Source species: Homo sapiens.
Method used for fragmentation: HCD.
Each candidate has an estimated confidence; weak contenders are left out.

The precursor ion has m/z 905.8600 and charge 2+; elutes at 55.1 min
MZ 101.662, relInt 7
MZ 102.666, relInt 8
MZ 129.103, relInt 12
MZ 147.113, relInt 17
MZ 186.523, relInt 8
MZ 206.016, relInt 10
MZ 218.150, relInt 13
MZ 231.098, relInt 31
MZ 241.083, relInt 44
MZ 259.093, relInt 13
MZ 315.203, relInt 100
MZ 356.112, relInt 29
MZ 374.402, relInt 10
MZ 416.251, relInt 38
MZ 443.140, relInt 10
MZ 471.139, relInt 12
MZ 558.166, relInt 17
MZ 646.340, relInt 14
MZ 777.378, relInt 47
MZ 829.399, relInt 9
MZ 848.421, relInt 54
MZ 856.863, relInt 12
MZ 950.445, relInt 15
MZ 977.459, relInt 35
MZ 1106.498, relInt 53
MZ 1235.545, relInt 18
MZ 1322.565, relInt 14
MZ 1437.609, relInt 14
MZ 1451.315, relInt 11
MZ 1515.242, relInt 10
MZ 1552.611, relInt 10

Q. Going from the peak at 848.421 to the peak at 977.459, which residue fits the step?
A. The residue mass of glutamate (E) is 129.043, which matches the gap of 129.038.

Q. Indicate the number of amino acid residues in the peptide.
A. Length: 16 residues.

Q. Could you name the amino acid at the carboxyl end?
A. K, that is, lysine.

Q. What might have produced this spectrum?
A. EEDDSEEEAMETTPAK
Estimated confidence: 99%

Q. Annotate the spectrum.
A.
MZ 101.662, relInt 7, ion ?
MZ 102.666, relInt 8, ion ?
MZ 129.103, relInt 12, ion y1-H2O
MZ 147.113, relInt 17, ion y1
MZ 186.523, relInt 8, ion ?
MZ 206.016, relInt 10, ion ?
MZ 218.150, relInt 13, ion y2
MZ 231.098, relInt 31, ion a2
MZ 241.083, relInt 44, ion b2-H2O
MZ 259.093, relInt 13, ion b2
MZ 315.203, relInt 100, ion y3
MZ 356.112, relInt 29, ion b3-H2O
MZ 374.402, relInt 10, ion ?
MZ 416.251, relInt 38, ion y4
MZ 443.140, relInt 10, ion ?
MZ 471.139, relInt 12, ion b4-H2O
MZ 558.166, relInt 17, ion b5-H2O
MZ 646.340, relInt 14, ion y6
MZ 777.378, relInt 47, ion y7
MZ 829.399, relInt 9, ion ?
MZ 848.421, relInt 54, ion y8
MZ 856.863, relInt 12, ion ?
MZ 950.445, relInt 15, ion ?
MZ 977.459, relInt 35, ion y9
MZ 1106.498, relInt 53, ion y10
MZ 1235.545, relInt 18, ion y11
MZ 1322.565, relInt 14, ion y12
MZ 1437.609, relInt 14, ion y13
MZ 1451.315, relInt 11, ion ?
MZ 1515.242, relInt 10, ion ?
MZ 1552.611, relInt 10, ion y14